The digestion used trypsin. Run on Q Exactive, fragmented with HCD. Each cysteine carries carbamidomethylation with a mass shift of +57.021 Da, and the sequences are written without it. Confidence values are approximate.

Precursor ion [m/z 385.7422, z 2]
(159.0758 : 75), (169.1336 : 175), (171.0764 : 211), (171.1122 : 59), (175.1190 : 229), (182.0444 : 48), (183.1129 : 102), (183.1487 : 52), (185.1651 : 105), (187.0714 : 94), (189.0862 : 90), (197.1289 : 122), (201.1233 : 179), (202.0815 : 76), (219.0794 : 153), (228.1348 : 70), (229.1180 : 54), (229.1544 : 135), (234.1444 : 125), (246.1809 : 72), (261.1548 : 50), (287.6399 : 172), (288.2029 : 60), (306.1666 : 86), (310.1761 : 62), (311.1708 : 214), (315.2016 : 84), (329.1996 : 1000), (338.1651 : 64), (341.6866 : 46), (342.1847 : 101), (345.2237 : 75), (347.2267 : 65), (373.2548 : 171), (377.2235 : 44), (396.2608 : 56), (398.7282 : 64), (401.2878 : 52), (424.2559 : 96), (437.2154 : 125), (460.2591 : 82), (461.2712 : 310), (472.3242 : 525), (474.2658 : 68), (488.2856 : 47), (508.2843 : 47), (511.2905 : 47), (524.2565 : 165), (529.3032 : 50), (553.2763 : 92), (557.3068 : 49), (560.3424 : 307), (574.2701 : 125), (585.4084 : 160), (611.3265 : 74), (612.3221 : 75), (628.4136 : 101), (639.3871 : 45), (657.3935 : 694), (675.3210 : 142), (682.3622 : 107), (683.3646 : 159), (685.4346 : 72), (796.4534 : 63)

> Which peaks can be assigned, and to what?
183.1487,a2
234.1444,y2
311.1708,PVN internal
329.1996,y6 2+
347.2267,y3
377.2235,prec-NH3 2+
396.2608,a4
424.2559,b4
461.2712,y4
511.2905,PVNLS internal
560.3424,y5
639.3871,y6-H2O
657.3935,y6

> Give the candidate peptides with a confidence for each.
* IPVNLSK: confident

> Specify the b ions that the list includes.
b4.

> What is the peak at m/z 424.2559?
It is b4 at m/z 424.2559: the first 4 residues (IPVN), charge 1+.